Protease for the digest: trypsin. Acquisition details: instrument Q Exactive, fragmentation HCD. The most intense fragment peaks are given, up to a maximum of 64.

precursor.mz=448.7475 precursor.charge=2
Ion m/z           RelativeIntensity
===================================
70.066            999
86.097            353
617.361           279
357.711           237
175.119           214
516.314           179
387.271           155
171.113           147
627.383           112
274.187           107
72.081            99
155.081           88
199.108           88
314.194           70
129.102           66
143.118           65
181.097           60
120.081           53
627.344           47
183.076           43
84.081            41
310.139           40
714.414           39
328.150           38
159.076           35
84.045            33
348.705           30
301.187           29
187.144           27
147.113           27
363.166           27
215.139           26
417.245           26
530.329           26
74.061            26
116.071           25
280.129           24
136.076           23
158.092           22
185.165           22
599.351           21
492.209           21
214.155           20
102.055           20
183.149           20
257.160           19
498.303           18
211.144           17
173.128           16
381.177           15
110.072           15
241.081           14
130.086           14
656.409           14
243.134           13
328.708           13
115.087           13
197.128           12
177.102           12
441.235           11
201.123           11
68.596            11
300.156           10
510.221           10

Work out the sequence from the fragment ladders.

Neutral precursor mass: 895.480 Da, from m/z 448.7475 at charge 2+.

y series from the C-terminal end, starting value H2O + H+ (19.018):
y1 175.119: +156.101 = R
y2 274.187: +99.068 = V
y3 387.271: +113.084 = L/I
y4 516.314: +129.043 = E
y5 617.361: +101.047 = T
y6 714.414: +97.053 = P
Subtracting the last y ion from MH+: 182.07 = a gap that this step does not resolve

The b series is read from the N-terminus and starts from a proton (1.007):
b? 183.076: +182.069 = a gap that this step does not resolve
b? 280.129: +97.053 = P
b? 381.177: +101.048 = T
b? 510.221: +129.044 = E
From the last b ion up to MH+ less water: 368.26 = a gap that this step does not resolve

That gives {182.069}PTELVR; these steps do not settle the rest. L = Leu or Ile.

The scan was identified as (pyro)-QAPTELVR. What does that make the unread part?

- (pyro)-QA: calculated 182.069, observed 182.069
Peptide mass: 895.476 Da (calculated).

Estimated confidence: confident, 99%
Peak assignments: 70.066 = Imm-P, 72.081 = Imm-V, 74.061 = Imm-T, 84.045 = a1, 86.097 = Imm-L/I, 102.055 = Imm-E, 155.081 = a2, 158.092 = y1-NH3, 171.113 = int. PT-CO, 175.119 = y1, 181.097 = int. PT-H2O, 183.076 = b2, 199.108 = int. PT, 215.139 = int. EL-CO, 243.134 = int. EL, 257.160 = y2-NH3, 274.187 = y2, 280.129 = b3, 310.139 = int. PTE-H2O, 328.150 = int. PTE, 348.705 = y6-H2O²⁺, 357.711 = y6²⁺, 363.166 = b4-H2O, 381.177 = b4, 387.271 = y3, 441.235 = int. PTEL, 492.209 = b5-H2O, 498.303 = y4-H2O, 510.221 = b5, 516.314 = y4, 599.351 = y5-H2O, 617.361 = y5, 714.414 = y6